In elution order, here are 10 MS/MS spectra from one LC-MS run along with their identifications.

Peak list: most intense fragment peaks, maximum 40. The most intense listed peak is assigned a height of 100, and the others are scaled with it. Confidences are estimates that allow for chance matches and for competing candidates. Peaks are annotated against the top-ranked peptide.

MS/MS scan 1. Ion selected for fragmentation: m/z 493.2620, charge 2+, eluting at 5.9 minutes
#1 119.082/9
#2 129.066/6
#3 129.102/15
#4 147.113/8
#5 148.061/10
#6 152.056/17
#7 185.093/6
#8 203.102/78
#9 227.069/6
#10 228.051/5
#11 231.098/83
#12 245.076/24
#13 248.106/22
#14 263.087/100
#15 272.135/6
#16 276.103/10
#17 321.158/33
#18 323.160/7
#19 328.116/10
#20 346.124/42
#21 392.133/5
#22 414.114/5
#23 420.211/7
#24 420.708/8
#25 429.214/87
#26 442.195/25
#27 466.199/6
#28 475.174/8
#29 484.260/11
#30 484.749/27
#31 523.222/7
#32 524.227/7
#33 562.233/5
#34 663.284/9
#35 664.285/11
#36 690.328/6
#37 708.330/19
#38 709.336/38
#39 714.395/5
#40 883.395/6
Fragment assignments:
147.113: y(1) +K
714.395: y(6)
272.135: b(2) +RD
420.211: b(7)(2+)
129.102: y(1)-18
484.260: precursor-18(2+)
484.749: precursor-17(2+)
Peptide matches:
- RDRPANEK (85%)
Formula: C39H68N16O14; Backbone bonds with an ion: 2 of 7; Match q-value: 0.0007; Protein: Proline--tRNA ligase (proS, B2UL92); Residues: 387-394; Organism: Akkermansia muciniphila

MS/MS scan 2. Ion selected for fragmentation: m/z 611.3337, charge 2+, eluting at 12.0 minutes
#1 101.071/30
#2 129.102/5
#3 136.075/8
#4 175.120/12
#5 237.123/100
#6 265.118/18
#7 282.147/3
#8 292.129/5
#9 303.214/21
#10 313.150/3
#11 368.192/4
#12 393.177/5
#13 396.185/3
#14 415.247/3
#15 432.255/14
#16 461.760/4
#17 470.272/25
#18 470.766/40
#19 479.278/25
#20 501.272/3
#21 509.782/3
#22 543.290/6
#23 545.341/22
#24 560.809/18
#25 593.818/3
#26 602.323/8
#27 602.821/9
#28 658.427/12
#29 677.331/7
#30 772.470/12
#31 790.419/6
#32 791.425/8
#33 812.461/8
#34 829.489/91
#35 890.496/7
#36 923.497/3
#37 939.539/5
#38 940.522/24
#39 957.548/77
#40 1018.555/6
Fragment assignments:
175.120: y(1) +R
303.214: y(2) +K
432.255: y(3) +E
545.341: y(4) +I
658.427: y(5) +I
772.470: y(6) +N
829.489: y(7) +G
415.247: y(7)(2+)
957.548: y(8) +Q
479.278: y(8)(2+)
560.809: y(9)(2+) +Y
265.118: b(2) +TY
393.177: b(3) +Q
677.331: b(6) +GNI
812.461: y(7)-17
939.539: y(8)-18
940.522: y(8)-17
470.272: y(8)-18(2+)
470.766: y(8)-17(2+)
237.123: a(2)
602.323: precursor-18(2+)
602.821: precursor-17(2+)
292.129: internal-YQ
101.071: immonium Q
136.075: immonium Y
Peptide matches:
- TYQGNIIEKR (99%)
Formula: C53H88N16O17; Backbone bonds with an ion: 9 of 9; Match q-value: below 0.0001; Protein: Rad50/SbcC-type AAA domain-containing protein (Amuc_0328, B2UMW2); Residues: 70-79; Organism: Akkermansia muciniphila

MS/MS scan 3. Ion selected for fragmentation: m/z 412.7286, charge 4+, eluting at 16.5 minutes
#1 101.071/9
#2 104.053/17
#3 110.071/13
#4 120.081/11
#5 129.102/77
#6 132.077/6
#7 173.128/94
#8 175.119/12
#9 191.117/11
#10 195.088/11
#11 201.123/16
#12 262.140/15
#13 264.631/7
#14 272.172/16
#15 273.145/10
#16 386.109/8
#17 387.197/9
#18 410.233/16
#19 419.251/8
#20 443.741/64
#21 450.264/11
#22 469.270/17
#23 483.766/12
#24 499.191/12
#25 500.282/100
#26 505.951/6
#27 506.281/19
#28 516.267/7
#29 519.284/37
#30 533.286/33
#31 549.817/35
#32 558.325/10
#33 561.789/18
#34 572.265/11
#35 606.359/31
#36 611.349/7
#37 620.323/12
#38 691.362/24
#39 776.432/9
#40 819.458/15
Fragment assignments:
175.119: y(1) +R
272.172: y(2) +P
387.197: y(6)(2+)
443.741: y(7)(2+) +I
500.282: y(8)(2+) +L
549.817: y(9)(2+) +V
606.359: y(10)(2+) +L
450.264: y(11)(3+) +H
469.270: y(12)(3+) +G
101.071: immonium Q
110.071: immonium H
Peptide matches:
- NQGHLVLIRDETPR (99%)
Formula: C70H118N24O22; Backbone bonds with an ion: 9 of 13; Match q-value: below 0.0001; Protein: histidine kinase (Amuc_0311, B2UMU7); Residues: 123-136; Organism: Akkermansia muciniphila

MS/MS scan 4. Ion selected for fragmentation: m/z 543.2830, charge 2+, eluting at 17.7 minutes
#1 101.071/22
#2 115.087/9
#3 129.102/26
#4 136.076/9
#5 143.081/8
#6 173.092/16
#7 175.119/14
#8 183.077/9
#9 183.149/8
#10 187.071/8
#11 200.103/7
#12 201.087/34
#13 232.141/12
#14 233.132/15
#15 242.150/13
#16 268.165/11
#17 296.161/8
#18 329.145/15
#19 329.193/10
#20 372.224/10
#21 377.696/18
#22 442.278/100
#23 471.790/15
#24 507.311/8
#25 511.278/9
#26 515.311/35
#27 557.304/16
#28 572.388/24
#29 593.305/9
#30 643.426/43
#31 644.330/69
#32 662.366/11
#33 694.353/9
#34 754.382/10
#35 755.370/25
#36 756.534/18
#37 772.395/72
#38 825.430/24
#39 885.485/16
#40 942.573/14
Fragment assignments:
175.119: y(1) +R
232.141: y(2) +G
442.278: y(4) +PL
557.304: y(5) +D
644.330: y(6) +S
772.395: y(7) +Q
885.485: y(8) +I
201.087: b(2) +EA
754.382: y(7)-18
755.370: y(7)-17
377.696: y(7)-18(2+)
183.077: b(2)-18
296.161: b(3)-18
173.092: a(2)
242.150: internal-IQ
268.165: internal-PLG
101.071: immonium Q
Peptide matches:
- EAIQSDPLGR (99%)
Formula: C45H76N14O17; Backbone bonds with an ion: 7 of 9; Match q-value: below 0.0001; Protein: Aminoglycoside phosphotransferase domain-containing protein (Amuc_0030, B2UL88); Residues: 171-180; Organism: Akkermansia muciniphila
Another precursor seems to contribute: AAGEIAGLKVR, 2+, precursor 542.83. Ions: b(2) 143.081, b(3) 200.103, b(4) 329.145, y(5) 572.388, y(6) 643.426, y(9) 942.573

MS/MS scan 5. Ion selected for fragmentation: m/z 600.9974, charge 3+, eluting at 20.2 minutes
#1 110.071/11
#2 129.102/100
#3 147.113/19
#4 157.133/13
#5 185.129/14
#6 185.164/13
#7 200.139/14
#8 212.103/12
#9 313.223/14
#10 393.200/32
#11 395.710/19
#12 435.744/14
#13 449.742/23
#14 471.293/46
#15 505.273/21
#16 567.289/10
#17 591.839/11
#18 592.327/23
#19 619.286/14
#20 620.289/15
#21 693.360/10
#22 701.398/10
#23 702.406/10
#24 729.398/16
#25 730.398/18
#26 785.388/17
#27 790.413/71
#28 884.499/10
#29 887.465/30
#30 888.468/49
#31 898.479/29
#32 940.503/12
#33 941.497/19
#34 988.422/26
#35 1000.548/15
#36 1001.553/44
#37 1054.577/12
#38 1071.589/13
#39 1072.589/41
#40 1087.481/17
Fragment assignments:
147.113: y(1) +K
693.360: y(6)
790.413: y(7) +P
395.710: y(7)(2+)
567.289: b(5)
785.388: b(7) +FA
393.200: b(7)(2+)
898.479: b(8) +I
449.742: b(8)(2+)
129.102: y(1)-18
110.071: immonium H
Peptide matches:
- KVSDHFAIIPTGKMEK (90%)
Formula: C81H133N21O23S; Backbone bonds with an ion: 6 of 15; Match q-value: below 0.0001; Protein: DNA topoisomerase (Amuc_0898, B2UQJ6); Residues: 385-400; Organism: Akkermansia muciniphila

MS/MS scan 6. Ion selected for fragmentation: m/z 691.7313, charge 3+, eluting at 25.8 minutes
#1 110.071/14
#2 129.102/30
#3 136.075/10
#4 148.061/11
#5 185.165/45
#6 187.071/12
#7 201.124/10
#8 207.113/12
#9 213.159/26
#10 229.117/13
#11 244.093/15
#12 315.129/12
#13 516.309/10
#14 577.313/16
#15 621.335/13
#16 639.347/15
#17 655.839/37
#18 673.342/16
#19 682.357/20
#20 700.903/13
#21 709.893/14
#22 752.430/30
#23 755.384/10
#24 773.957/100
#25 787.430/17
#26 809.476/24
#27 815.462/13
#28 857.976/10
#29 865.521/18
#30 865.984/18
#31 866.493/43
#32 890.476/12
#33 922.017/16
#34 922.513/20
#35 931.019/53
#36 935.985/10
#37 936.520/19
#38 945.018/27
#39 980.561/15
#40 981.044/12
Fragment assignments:
773.957: y(14)(2+)
809.476: y(15)(2+) +A
866.493: y(16)(2+) +N
931.019: y(17)(2+) +E
980.561: y(18)(2+) +V
213.159: b(2) +LV
129.102: y(1)-18
857.976: y(16)-17(2+)
922.017: y(17)-18(2+)
922.513: y(17)-17(2+)
185.165: a(2)
201.124: internal-VE-28
229.117: internal-VE
244.093: internal-EN
315.129: internal-ENA
110.071: immonium H
Peptide matches:
- LVENAPEAGVLAVRKELHK (90%)
Formula: C92H157N27O27; Backbone bonds with an ion: 5 of 18; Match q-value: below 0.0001; Protein: Leucine--tRNA ligase (leuS, B2UM29); Residues: 688-706; Organism: Akkermansia muciniphila

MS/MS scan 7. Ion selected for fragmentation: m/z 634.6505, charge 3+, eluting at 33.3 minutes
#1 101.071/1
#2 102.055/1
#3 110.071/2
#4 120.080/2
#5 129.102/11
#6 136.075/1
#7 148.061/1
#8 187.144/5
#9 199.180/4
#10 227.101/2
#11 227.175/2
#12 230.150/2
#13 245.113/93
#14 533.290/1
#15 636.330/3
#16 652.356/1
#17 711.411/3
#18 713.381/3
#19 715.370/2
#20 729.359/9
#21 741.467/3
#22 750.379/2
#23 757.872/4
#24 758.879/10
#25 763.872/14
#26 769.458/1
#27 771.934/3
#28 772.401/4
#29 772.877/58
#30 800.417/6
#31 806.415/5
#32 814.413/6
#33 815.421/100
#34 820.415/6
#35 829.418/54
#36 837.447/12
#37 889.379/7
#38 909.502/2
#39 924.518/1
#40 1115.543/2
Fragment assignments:
148.061: y(1) +E
245.113: y(2) +P
889.379: b(7)
1115.543: b(9) +LI
636.330: b(10)(2+) +R
729.359: b(12)(2+) +GE
772.877: b(13)(2+) +S
829.418: b(14)(2+) +I
227.101: y(2)-18
763.872: b(13)-18(2+)
820.415: b(14)-18(2+)
199.180: internal-LI-28
227.175: internal-LI
101.071: immonium Q
102.055: immonium E
Peptide matches:
- SRQSWEDLIRGESIPE (90%)
Formula: C81H128N24O29; Backbone bonds with an ion: 7 of 15; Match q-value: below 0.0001; Protein: Diaminopimelate decarboxylase (lysA, B2UQ22); Residues: 414-429; Organism: Akkermansia muciniphila

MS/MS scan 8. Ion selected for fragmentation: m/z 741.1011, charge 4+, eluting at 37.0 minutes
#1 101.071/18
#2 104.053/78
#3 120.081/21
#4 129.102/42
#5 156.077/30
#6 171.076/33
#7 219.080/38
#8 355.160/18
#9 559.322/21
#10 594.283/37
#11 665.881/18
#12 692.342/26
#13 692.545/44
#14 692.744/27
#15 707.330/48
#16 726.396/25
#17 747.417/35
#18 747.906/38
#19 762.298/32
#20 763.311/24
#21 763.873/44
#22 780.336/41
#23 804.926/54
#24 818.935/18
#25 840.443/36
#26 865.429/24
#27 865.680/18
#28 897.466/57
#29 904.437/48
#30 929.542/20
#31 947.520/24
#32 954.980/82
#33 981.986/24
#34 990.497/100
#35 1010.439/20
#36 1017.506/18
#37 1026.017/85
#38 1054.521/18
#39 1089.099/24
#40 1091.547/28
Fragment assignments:
559.322: y(5)
929.542: y(8) +EKI
665.881: y(12)(2+)
747.417: y(13)(2+) +Y
804.926: y(14)(2+) +D
840.443: y(15)(2+) +A
897.466: y(16)(2+) +N
954.980: y(17)(2+) +D
990.497: y(18)(2+) +A
1026.017: y(19)(2+) +A
1091.547: y(20)(2+) +M
780.336: b(8)
981.986: y(18)-17(2+)
1017.506: y(19)-17(2+)
763.311: b(8)-17
101.071: a(1)
104.053: immonium M
120.081: immonium F
Peptide matches:
- QSTMGFGAMAADNADYAAMKEKILEAAR (90%)
Formula: C125H201N35O42S3; Backbone bonds with an ion: 11 of 27; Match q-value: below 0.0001; Protein: ATPase AAA-2 domain protein (Amuc_0059, B2ULB6); Residues: 697-724; Organism: Akkermansia muciniphila

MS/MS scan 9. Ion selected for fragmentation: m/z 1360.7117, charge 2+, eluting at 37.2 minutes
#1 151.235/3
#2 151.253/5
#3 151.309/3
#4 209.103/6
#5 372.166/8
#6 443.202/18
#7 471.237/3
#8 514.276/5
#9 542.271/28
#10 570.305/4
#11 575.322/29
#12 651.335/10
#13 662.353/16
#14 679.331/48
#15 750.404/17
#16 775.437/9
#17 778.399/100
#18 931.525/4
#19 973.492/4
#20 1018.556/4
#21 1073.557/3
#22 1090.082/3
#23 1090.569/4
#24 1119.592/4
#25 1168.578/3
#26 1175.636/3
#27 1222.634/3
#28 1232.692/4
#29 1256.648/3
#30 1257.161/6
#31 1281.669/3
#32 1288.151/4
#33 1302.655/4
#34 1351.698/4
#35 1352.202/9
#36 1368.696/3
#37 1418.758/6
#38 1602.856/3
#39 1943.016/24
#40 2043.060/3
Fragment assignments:
575.322: y(5)
662.353: y(6) +S
775.437: y(7) +L
931.525: y(9) +GV
1018.556: y(10) +S
1232.692: y(12) +LT
1418.758: y(14) +GE
1943.016: y(20)
1090.082: y(22)(2+) +HV
1256.648: y(25)(2+) +YAV
209.103: b(2) +AH
372.166: b(3) +Y
443.202: b(4) +A
542.271: b(5) +V
679.331: b(6) +H
778.399: b(7) +V
1302.655: b(13)
973.492: b(20)(2+)
1073.557: b(22)(2+) +LS
514.276: a(5)
651.335: a(6)
750.404: a(7)
1351.698: precursor-18(2+)
1352.202: precursor-17(2+)
471.237: internal-HYAV
Peptide matches:
- AHYAVHVPGGEAIGELTSGVLSPSLMK (99%)
Formula: C121H194N32O37S; Backbone bonds with an ion: 13 of 26; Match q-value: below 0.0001; Protein: Aminomethyltransferase (gcvT, B2UNH2); Residues: 295-321; Organism: Akkermansia muciniphila

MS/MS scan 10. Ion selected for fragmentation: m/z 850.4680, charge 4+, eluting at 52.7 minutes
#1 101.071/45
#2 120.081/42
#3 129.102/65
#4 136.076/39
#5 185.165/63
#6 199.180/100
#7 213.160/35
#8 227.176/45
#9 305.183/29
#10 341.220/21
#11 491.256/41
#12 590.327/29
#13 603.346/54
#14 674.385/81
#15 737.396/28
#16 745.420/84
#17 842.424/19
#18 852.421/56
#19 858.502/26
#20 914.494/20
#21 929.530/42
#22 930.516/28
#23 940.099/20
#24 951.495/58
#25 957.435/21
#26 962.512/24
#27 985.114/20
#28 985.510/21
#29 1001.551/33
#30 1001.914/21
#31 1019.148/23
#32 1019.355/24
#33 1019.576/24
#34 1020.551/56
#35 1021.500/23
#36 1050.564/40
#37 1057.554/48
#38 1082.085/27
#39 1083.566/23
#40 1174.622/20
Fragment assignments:
491.256: y(5)
590.327: y(6) +V
737.396: y(7) +F
852.421: y(8) +D
951.495: y(9) +V
1050.564: y(10) +V
213.160: b(2) +LV
341.220: b(3) +Q
185.165: a(2)
101.071: immonium Q
120.081: immonium F
Peptide matches:
- LVQGPCDAVKLLGNGTLTKNLNVVVDFVSASAR (90%)
Formula: C149H252N42O46S; Backbone bonds with an ion: 8 of 32; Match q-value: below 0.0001; Protein: Large ribosomal subunit protein uL15 (rplO, B2UQM8); Residues: 104-136; Organism: Akkermansia muciniphila

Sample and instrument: The origin of the sample is Akkermansia muciniphila ATCC BAA-835. Recorded for this sample: strain: MucT (ATCC BAA-835); material: cells; medium: basal medium; treatment: vehicle control; time: 21 h. The enzyme used for digestion was trypsin. Fragmentation was carried out by HCD, with Orbitrap Exploris 480 as the instrument.